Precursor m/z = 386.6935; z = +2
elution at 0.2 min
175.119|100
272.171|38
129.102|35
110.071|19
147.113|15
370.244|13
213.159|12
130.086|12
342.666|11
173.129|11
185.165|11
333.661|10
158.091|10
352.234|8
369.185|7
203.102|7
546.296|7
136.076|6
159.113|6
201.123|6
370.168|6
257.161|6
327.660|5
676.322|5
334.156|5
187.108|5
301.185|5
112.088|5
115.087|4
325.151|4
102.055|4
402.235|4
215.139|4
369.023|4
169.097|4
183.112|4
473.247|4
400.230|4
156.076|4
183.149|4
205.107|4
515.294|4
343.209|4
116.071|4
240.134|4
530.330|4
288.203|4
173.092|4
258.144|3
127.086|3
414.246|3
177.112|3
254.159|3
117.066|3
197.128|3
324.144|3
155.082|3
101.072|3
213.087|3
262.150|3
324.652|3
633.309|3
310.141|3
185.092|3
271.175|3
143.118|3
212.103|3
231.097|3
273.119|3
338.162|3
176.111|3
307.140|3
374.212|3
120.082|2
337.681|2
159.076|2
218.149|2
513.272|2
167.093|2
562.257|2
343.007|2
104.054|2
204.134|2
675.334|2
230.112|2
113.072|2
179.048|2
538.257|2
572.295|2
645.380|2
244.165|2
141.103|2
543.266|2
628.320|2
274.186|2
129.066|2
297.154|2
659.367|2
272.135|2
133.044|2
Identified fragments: 104.05 = imm M, 112.09 = imm R-17, 141.10 = a2, 158.09 = y1-17, 169.10 = b2, 175.12 = y1, 338.16 = y7^2+, 400.23 = y4
Best candidate: PAM(+15.99)GPAGR
Conf.: 0.55
Measured neutral mass: 771.372 Da

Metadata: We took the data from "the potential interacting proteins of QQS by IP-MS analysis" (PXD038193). Biological source: Arabidopsis thaliana. Sample details: material: anthers; time: flower stage 12-15; genotype: wild type; extract: anti-FLAG immunoprecipitation. Digestion was done with trypsin. Fragmentation was carried out by HCD, with LTQ as the instrument.